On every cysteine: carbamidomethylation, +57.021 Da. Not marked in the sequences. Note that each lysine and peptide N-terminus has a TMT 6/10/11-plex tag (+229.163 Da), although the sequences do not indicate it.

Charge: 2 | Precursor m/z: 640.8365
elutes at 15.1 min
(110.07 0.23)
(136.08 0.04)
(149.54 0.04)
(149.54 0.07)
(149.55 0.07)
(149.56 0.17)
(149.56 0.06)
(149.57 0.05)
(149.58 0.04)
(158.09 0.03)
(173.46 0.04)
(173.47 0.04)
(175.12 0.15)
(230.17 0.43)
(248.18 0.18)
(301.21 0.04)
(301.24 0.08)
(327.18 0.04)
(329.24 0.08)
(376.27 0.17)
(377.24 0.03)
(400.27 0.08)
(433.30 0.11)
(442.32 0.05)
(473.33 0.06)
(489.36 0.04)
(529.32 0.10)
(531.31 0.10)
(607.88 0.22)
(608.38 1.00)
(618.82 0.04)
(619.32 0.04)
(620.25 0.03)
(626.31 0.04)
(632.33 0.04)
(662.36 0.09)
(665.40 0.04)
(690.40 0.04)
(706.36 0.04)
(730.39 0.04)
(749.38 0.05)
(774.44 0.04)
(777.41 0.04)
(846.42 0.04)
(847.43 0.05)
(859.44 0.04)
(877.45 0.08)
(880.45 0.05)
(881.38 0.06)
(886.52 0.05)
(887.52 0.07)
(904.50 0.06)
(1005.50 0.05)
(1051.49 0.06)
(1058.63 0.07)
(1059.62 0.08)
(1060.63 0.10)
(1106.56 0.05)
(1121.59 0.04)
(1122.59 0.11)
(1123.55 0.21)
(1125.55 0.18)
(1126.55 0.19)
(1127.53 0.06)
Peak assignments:
ion	m/z
y1	175.12
y5	619.32
y7	881.38
b2	400.27
b3	531.31
b4	662.36
b5	749.38
b6	877.45
b7	1005.50
b8	1106.56
y1-NH3	158.09
b6-H2O	859.44
precursor-NH3++	632.33
tag ion	230.17
Rank 1: GLMMSQQTR
Confidence: 85%
Modifications: only the fixed ones; Calculated mass: 1279.6580 Da; Bonds covered: 7 of 8; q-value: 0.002; Species: Chaetomium thermophilum; Residues the ladder does not order: G1-L2

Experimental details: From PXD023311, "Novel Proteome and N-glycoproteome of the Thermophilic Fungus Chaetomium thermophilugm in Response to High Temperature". The material is from Thermochaetoides thermophila. Conditions of this sample: strain: CGMCC 3.17990; material: mycelium; medium: CCM medium; time: 3 days growth; temperature: 30, 50 and 55 °C mixed in one TMT set; fraction: 10. Proteolysis: trypsin. Instrument: Q Exactive Plus (fragmentation by HCD).